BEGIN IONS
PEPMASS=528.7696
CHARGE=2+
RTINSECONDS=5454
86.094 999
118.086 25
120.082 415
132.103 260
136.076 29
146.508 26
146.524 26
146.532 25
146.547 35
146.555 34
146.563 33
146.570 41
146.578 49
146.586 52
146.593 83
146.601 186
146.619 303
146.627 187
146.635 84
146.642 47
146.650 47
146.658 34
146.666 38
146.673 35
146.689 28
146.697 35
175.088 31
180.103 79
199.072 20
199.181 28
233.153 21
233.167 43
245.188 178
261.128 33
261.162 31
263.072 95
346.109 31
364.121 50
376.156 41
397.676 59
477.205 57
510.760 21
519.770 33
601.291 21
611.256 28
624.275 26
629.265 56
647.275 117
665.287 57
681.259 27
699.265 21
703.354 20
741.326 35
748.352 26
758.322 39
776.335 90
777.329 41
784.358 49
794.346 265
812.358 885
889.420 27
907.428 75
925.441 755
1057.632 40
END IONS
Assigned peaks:
812.358 → b(7)
925.441 → b(8)
120.082 → imm(F)
794.346 → b(7)-H2O
132.103 → y(1)
245.188 → y(2)
647.275 → b(6)-H2O
263.072 → int M(+15.99)D
907.428 → b(8)-H2O
665.287 → b(6)
477.205 → b(4)
364.121 → int M(+15.99)DT
784.358 → a(7)
233.167 → int FL-CO
376.156 → b(3)
519.770 → precursor-H2O(2+)
261.128 → b(2)
346.109 → int M(+15.99)DT-H2O
261.162 → int FL
748.352 → b(7)-CH4SO
601.291 → b(6)-CH4SO
Best match: IM(+15.99)DTSTFLL
Match probability: 99%
Modified residues: oxidation on M2
Chemical formula: C47H77N9O16S
Monoisotopic mass: 1055.5209 Da
Precursor mass error: +3.5 ppm
Explained intensity: 52%
Bond coverage: 6 of 8
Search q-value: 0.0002
Observed mass: 1055.525 Da

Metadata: The sample analysed here came from Homo sapiens. Enzyme: none (no digestion step). Recorded on Orbitrap Fusion.